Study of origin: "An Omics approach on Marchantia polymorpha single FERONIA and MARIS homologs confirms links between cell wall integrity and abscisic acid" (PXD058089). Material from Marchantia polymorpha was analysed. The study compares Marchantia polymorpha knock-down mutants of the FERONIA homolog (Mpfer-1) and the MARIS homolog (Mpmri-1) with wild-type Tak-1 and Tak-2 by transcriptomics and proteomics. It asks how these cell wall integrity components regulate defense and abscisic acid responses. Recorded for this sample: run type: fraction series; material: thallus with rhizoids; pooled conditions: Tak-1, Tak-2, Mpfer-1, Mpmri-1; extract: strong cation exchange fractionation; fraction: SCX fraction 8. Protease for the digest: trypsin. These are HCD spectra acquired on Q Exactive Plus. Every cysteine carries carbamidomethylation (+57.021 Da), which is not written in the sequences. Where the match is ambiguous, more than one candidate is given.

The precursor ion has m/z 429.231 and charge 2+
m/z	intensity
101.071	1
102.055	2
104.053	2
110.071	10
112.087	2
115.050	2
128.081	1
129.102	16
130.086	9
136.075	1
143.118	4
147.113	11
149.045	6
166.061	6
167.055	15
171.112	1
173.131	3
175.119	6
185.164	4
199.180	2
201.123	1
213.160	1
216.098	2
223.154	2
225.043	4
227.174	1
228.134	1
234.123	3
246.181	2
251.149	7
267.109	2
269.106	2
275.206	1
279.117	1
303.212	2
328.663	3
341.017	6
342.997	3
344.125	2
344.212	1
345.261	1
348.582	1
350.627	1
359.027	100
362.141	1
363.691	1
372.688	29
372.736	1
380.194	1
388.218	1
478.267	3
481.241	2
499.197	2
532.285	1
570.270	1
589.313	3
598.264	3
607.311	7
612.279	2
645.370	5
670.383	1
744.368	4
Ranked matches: {"IHETMVK": "almost certain, 99%"}
Mods: none; Theoretical neutral mass: 856.4477 Da; Bonds covered: 6 of 6; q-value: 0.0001; Observed mass: 856.447 Da; Stretches of unproven order: none
Ions assigned: 372.688 -> y6^2; 129.102 -> y1-18; 147.113 -> y1; 110.071 -> imm H; 130.086 -> y1-17; 251.149 -> b2; 607.311 -> y5; 744.368 -> y6; 478.267 -> y4; 499.197 -> internal-HETM; 246.181 -> y2; 612.279 -> b5; 102.055 -> imm E; 104.053 -> imm M; 481.241 -> b4; 223.154 -> a2; 380.194 -> b3